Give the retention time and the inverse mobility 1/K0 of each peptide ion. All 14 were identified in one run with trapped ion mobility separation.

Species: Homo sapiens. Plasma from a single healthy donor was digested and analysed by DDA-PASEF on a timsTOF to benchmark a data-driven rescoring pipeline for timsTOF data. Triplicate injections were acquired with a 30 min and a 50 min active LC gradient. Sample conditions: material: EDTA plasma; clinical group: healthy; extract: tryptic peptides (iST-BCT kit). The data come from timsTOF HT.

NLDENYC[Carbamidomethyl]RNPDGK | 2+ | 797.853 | 12.1 min | 1.020
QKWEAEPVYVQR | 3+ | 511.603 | 18.9 min | 0.803
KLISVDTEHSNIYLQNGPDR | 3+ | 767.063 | 21.5 min | 0.922
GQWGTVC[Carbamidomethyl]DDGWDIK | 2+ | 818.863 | 26.7 min | 1.070
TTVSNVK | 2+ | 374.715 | 8.1 min | 0.711
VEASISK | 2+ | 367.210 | 10.2 min | 0.739
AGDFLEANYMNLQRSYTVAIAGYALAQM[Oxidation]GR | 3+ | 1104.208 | 32.2 min | 1.263
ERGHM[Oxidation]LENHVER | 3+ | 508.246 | 7.8 min | 0.771
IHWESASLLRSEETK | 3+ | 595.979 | 21.3 min | 0.893
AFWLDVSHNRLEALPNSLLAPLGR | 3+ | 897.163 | 32.3 min | 1.032
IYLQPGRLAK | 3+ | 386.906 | 19.0 min | 0.727
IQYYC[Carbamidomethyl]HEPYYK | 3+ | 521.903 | 17.1 min | 0.736
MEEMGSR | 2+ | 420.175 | 9.6 min | 0.736
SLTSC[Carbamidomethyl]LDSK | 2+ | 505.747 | 16.4 min | 0.833